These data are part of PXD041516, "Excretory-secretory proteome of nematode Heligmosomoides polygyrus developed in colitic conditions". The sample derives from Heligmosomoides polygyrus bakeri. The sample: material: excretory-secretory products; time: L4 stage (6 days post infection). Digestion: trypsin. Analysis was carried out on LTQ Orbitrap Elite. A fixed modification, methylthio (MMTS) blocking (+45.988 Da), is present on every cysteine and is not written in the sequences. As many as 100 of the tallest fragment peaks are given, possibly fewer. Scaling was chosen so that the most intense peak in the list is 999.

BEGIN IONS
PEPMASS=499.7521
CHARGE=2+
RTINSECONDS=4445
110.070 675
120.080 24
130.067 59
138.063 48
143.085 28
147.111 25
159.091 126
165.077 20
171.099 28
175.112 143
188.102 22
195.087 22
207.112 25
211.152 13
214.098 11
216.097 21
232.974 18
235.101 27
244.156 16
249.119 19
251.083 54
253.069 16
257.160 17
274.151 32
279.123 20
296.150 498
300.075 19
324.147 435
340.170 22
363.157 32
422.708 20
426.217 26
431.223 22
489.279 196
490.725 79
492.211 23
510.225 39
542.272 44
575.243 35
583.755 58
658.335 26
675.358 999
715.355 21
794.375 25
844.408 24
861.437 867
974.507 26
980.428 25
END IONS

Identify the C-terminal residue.
K = lysine.

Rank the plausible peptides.
HWWDARK
Estimated confidence: fairly high, 90%

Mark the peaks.
y_5 = 675.36, y_6 = 861.44, H immonium = 110.07, a_2 = 296.15, b_2 = 324.15, y_4 = 489.28, W immonium = 159.09, b_3 = 510.23, y_5-NH3 = 658.34, y_1 = 147.11, y_6-NH3 = 844.41, b_3-H2O = 492.21, y_6 2+ = 431.22, y_6-NH3 2+ = 422.71